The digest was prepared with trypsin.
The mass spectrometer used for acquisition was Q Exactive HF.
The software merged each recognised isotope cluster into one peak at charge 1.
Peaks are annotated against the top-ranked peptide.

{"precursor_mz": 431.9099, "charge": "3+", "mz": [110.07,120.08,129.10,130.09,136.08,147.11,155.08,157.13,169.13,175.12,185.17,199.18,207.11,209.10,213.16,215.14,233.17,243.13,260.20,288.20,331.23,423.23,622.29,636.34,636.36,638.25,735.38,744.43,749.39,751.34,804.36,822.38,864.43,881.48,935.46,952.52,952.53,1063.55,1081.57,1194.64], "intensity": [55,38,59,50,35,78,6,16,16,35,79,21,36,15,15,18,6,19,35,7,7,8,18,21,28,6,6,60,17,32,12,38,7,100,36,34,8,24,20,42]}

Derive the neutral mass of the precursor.
1292.708 Da = 3 × (m/z − 1.00728).

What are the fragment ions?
{"y1": 147.11, "y2": 260.20, "y3": 331.23, "y7": 744.43, "y8": 881.48, "y9": 952.52, "y10": 1081.57, "y11": 1194.64, "b2": 213.16, "y1-H2O": 129.10, "y1-NH3": 130.09, "y10-H2O": 1063.55, "a2": 185.17, "int. AH": 209.10, "int. LE-CO": 215.14, "int. LE": 243.13, "Imm-H": 110.07}

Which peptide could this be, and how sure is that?
VLEAHGNELAIK
Probability correct: 0.99
Could also be: n/a